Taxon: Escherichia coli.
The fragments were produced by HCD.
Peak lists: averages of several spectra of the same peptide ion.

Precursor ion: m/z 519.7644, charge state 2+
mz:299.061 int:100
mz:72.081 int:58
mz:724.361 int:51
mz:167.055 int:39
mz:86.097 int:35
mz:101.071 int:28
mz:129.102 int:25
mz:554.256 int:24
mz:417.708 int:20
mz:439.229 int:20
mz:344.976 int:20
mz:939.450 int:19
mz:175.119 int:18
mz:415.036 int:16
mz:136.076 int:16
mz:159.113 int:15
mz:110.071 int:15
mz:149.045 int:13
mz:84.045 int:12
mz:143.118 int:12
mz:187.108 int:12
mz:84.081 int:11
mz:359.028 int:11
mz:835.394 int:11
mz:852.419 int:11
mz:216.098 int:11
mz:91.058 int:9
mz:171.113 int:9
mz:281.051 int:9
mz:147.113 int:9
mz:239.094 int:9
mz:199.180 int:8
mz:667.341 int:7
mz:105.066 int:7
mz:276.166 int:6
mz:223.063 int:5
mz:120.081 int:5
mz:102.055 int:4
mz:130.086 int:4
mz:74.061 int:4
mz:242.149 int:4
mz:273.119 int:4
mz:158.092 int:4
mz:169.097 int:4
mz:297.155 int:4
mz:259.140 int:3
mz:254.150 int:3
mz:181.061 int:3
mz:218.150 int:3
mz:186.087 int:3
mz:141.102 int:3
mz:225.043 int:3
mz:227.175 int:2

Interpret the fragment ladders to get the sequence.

The precursor at m/z 519.7644 with charge 2+ has a neutral mass of 1037.514 Da.

Reading from the C-terminal end, the y series starts at water plus a proton (19.018):
y1 175.119: +156.101 = R
y2 276.166: +101.047 = T
y3 439.229: +163.063 = Y
y4 554.256: +115.027 = D
y5 667.341: +113.085 = L/I
y6 724.361: +57.020 = G
y7 852.419: +128.058 = Q
y8 939.450: +87.031 = S
From: last y ion; to: whole peptide (MH+); difference: 99.07 = V

The sequence assigned to this spectrum is VSQGIDYTR, and its computed mass is 1037.514 Da. The masses do not tell L from I, so that choice is not read from the ladders.

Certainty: 99%
Annotation: 72.081 [Imm-V], 74.061 [Imm-T], 84.045 [Imm-Q-NH3], 86.097 [Imm-L/I], 101.071 [Imm-Q], 136.076 [Imm-Y], 143.118 [internal-GI-CO], 158.092 [y1-NH3], 159.113 [a2], 169.097 [b2-H2O], 171.113 [internal-GI], 175.119 [y1], 186.087 [internal-QG], 187.108 [b2], 216.098 [internal-SQ], 259.140 [y2-NH3], 273.119 [internal-SQG], 276.166 [y2], 297.155 [b3-H2O], 417.708 [y7-H2O 2+], 439.229 [y3], 554.256 [y4], 667.341 [y5], 724.361 [y6], 835.394 [y7-NH3], 852.419 [y7], 939.450 [y8]